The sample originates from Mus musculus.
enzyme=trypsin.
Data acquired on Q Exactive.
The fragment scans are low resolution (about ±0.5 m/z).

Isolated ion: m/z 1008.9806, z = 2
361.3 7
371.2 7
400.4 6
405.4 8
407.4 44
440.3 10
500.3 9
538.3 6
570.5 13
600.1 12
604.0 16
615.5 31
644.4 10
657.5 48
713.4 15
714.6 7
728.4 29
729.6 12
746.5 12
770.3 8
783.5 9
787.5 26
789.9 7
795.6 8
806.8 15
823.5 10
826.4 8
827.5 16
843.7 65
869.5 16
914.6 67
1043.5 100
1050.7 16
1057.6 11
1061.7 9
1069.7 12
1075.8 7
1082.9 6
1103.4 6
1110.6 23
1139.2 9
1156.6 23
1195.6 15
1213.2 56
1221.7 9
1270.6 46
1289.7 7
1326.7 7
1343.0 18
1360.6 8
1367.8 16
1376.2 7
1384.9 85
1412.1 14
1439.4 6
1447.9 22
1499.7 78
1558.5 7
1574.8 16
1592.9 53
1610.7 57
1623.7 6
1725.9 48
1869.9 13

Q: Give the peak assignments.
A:
407.4 y3
570.5 y4
657.5 y5
728.4 y6
843.7 y7
914.6 y8
1043.5 y9
1156.6 y10
1270.6 y12
1384.9 y13
1499.7 y14
806.8 y15²⁺
1725.9 y16
405.4 b3
1103.4 b10
1289.7 b12
1360.6 b13
1447.9 b14
1610.7 b15
826.4 y7-NH3
1195.6 y11-H2O
1367.8 y13-NH3
500.3 b4-H2O
615.5 b5-H2O
787.5 b7-NH3
1592.9 b15-H2O
1075.8 a10

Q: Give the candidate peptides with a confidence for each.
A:
* QYIIDNGGIEADASYPYK (very high, 99%)

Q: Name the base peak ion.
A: Assignment for m/z 1043.5: y9, i.e. the last 9 residues (EADASYPYK), charge 1+.

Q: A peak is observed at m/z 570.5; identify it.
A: The ion y4 gives the peak at m/z 570.5; it corresponds to the last 4 residues (YPYK), charge 1+.

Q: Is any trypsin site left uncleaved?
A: Zero.

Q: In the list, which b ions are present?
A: b3, b10, b12, b13, b14 and b15.